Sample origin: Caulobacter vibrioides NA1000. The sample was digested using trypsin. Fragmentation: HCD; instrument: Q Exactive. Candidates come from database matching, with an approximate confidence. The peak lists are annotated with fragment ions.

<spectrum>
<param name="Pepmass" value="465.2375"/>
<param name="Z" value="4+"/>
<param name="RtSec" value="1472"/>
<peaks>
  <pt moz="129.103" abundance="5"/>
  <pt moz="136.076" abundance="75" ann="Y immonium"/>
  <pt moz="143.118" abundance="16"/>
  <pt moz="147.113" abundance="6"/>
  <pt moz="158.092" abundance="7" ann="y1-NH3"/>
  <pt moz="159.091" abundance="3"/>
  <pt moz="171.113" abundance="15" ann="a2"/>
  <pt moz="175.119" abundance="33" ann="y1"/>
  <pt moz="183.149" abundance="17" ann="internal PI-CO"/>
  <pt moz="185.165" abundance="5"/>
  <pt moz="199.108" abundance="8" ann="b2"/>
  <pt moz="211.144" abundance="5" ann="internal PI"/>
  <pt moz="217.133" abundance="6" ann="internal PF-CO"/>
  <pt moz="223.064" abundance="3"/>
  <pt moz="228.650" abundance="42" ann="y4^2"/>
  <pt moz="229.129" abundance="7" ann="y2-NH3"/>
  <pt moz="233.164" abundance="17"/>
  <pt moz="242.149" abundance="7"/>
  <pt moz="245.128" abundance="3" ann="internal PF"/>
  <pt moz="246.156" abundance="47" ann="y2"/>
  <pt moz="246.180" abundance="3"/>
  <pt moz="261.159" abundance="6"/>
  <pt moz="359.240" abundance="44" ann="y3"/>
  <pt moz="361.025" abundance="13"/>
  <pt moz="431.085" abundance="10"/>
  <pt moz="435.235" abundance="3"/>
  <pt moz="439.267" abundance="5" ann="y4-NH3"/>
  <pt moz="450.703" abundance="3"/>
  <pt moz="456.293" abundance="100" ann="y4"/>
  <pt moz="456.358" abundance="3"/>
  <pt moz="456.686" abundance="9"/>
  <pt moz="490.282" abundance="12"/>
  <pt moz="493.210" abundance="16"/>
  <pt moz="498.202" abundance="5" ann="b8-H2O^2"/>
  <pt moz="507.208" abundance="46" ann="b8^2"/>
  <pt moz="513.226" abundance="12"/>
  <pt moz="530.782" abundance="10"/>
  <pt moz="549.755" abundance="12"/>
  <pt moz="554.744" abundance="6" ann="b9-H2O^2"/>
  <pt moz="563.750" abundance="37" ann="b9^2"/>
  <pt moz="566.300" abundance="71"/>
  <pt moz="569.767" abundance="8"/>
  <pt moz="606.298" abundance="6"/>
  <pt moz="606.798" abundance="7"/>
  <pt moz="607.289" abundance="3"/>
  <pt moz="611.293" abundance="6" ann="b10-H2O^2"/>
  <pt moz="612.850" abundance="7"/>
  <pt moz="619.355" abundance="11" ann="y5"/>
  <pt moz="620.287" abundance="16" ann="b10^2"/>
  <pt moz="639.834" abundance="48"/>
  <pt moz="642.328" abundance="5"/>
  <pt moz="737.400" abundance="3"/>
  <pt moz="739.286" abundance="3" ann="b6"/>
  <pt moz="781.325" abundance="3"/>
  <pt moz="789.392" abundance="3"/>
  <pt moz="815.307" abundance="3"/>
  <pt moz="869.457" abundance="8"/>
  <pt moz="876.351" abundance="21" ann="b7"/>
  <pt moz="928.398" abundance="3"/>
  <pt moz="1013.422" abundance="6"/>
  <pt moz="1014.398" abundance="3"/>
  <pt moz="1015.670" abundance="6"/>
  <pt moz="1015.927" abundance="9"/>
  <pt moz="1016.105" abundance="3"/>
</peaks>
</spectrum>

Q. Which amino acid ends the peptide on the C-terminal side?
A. Arginine, symbol R.

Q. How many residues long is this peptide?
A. Its length is 15 residues.

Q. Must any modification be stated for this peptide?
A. No, nothing to report.

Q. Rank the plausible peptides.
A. TPFYDDHHLLYPIAR
Estimated confidence: very high, 99%

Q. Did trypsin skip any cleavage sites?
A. Zero.

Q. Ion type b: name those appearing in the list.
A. b2, b6, b7, b8, b9 and b10.

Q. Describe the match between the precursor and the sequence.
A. Calculated m/z 465.2375 implies an error of 0.0 ppm.

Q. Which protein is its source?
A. Peptidase, M14 family (CCNA_00313, A0A0H3C5L8), residues 591 to 605.